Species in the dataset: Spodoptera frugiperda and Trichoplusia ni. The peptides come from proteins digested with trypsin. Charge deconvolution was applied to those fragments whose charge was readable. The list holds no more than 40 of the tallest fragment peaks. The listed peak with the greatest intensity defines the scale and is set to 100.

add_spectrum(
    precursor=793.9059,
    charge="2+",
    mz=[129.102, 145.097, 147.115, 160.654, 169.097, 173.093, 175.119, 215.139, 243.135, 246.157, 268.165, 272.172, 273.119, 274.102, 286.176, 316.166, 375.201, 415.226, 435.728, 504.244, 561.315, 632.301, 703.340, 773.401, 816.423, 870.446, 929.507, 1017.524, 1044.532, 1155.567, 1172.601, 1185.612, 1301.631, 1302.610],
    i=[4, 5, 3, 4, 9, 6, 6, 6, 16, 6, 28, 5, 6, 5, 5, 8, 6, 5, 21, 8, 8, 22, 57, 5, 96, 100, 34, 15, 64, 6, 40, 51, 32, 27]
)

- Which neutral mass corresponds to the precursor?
  That works out to 1585.797 Da: (m/z − 1.00728) × 2.

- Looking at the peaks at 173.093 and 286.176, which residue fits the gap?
  With a residue mass of 113.084, leucine or isoleucine (L/I) matches the gap of 113.083.

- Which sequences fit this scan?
  ATIEQDILAQEEAR
P(correct): 0.99

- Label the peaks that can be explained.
  816.42 [y(7)], 1044.53 [y(9)], 703.34 [y(6)], 1172.60 [y(10)], 929.51 [y(8)], 1301.63 [y(11)], 268.17 [b(3)-H2O], 632.30 [y(5)], 243.14 [internal IE], 504.24 [y(4)], 215.14 [internal TI], 1155.57 [y(10)-NH3], 175.12 [y(1)], 375.20 [y(3)], 173.09 [b(2)], 246.16 [y(2)], 145.10 [a(2)], 286.18 [b(3)]

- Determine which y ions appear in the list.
  y1, y2, y3, y4, y5, y6, y7, y8, y9, y10 and y11.

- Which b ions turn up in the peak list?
  b2 and b3.